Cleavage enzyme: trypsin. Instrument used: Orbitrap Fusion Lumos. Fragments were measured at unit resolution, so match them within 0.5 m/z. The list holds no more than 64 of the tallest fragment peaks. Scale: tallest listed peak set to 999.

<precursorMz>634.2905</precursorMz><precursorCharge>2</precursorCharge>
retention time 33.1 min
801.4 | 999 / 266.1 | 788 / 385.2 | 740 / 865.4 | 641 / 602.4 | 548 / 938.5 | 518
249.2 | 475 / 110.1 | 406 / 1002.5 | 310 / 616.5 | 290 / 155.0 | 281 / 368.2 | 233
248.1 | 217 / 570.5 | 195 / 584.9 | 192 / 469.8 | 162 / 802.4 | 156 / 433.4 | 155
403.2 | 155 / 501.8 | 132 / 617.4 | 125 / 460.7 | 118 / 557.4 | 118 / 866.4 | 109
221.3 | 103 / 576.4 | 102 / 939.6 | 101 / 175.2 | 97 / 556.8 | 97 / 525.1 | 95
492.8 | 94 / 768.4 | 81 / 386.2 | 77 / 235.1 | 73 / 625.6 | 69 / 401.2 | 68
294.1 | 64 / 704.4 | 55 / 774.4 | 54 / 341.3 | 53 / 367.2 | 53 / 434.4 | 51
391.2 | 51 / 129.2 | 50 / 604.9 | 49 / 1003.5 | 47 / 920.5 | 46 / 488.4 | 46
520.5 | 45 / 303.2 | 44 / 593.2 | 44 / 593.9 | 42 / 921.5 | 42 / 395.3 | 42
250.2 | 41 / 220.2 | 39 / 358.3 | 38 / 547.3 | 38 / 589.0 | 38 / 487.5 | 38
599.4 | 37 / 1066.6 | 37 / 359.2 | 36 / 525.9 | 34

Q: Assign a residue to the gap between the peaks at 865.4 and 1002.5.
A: The spacing of 137.1 matches histidine (H), whose residue mass is 137.1.

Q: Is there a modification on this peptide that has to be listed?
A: Yes, this peptide has oxidation on M6.

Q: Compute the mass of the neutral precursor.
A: 1266.566 Da, the result of (m/z minus 1.00728) times 2.

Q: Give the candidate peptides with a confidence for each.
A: HQHPGM(ox)NFGAR, probability 99%

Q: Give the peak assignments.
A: 175.2 -> y1; 248.1 -> b2-H2O; 249.2 -> b2-NH3; 266.1 -> b2; 303.2 -> y3; 403.2 -> b3; 433.4 -> y8^2+; 501.8 -> y9^2+; 557.4 -> b5; 704.4 -> b6; 768.4 -> y7; 865.4 -> y8; 866.4 -> y8 isotope; 1002.5 -> y9; 1003.5 -> y9 isotope

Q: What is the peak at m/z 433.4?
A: The ion y8^2+ gives the peak at m/z 433.4; it corresponds to the last 8 residues (PGMNFGAR), charge 2+.

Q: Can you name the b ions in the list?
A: b2, b3, b5 and b6.